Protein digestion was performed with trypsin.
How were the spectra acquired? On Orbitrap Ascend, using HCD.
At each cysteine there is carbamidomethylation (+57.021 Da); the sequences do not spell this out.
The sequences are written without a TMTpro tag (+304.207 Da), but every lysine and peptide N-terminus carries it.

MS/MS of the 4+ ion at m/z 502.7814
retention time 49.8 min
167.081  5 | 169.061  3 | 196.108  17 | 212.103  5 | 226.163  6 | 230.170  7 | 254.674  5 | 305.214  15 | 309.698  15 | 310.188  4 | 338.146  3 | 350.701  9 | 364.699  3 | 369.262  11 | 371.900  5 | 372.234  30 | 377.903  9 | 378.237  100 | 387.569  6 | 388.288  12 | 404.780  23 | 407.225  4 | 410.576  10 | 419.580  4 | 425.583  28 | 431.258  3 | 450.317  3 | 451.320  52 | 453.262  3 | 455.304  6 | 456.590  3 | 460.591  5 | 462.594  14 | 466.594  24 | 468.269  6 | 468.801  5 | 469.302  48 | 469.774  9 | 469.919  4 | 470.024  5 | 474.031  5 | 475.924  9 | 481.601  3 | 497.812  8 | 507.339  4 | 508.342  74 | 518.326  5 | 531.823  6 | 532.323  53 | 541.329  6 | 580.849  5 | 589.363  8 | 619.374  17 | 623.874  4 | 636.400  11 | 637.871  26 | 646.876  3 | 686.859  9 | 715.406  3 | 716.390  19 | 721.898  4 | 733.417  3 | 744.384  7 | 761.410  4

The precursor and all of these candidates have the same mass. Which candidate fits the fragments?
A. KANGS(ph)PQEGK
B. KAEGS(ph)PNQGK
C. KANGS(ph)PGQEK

Candidate B: KAEGS(ph)PNQGK. Compare the matched b and y ions: 6 for A, 10 for B and 4 for C.

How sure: very strong
What each peak is:
ion	m/z
internal-PN	212.103
y1(2+)	226.163
y2(2+)	254.674
whole tag	305.214
y3-NH3(2+)	310.188
b1(2+)	369.262
b2(2+)	404.780
y1	451.320
b3(2+)	469.302
b4(2+)	497.812
y2	508.342
b5-H3PO4(2+)	532.323
b6-H3PO4(2+)	580.849
y3-NH3	619.374
y3	636.400
b7-H3PO4(2+)	637.871
b7(2+)	686.859
y4-NH3	733.417